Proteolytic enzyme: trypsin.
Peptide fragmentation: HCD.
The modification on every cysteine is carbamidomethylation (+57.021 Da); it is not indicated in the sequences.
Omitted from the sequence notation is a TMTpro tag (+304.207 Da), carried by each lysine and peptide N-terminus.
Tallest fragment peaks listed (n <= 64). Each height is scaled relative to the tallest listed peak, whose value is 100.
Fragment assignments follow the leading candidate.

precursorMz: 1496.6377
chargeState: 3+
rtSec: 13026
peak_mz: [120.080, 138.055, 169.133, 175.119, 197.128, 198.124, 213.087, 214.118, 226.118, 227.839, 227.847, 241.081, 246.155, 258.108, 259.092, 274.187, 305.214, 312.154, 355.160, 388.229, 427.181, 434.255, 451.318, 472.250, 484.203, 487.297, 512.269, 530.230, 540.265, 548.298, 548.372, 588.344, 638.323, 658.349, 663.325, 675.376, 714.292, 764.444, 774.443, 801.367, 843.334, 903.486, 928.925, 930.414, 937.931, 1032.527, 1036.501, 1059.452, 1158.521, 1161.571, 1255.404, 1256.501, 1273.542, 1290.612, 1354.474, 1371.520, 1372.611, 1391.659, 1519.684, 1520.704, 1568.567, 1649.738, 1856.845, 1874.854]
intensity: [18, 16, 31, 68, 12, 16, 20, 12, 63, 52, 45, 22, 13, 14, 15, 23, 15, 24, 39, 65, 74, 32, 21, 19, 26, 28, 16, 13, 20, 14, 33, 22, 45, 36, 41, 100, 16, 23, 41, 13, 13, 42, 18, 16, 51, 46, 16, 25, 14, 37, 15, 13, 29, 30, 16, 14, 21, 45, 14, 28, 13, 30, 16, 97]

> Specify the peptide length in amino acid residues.
Residue count: 36.

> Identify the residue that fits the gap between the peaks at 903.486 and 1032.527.
gap=129.041; residue=glutamate (E); residue mass=129.043

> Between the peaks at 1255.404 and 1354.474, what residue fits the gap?
A gap of 99.070 fits valine (V), residue mass 99.068.

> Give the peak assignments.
[(175.119, "y1 +R"), (274.187, "y2 +V"), (388.229, "y3 +N"), (487.297, "y4 +V"), (588.344, "y5 +T"), (675.376, "y6 +S"), (774.443, "y7 +V"), (903.486, "y8 +E"), (1032.527, "y9 +E"), (1161.571, "y10 +E"), (1290.612, "y11 +E"), (1391.659, "y12 +T"), (1520.704, "y13 +E"), (1649.738, "y14 +E"), (1874.854, "y16 +PQ"), (937.931, "y16++"), (434.255, "b1 +E"), (548.298, "b2 +N"), (663.325, "b3 +D"), (1255.404, "b7"), (1354.474, "b8 +V"), (1568.567, "b10 +DV"), (658.349, "y6-NH3"), (1856.845, "y16-H2O"), (928.925, "y16-H2O++"), (1256.501, "b8-H3PO4"), (1371.520, "b9-H3PO4"), (169.133, "int PV-CO"), (197.128, "int PV"), (198.124, "int PQ-CO"), (214.118, "int VN"), (226.118, "int PQ"), (241.081, "int EE-H2O"), (258.108, "int QE"), (259.092, "int EE"), (312.154, "int PVD"), (355.160, "int PQE"), (427.181, "int PVDD"), (484.203, "int PQEE"), (540.265, "int PVDDI"), (714.292, "int PQEETE"), (120.080, "immonium F"), (305.214, "whole tag")]

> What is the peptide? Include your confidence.
ENDS[+79.9663]S[+79.9663]EEVDVFQGSSPVDDIPQEETEEEEVSTVNVR, probability 99%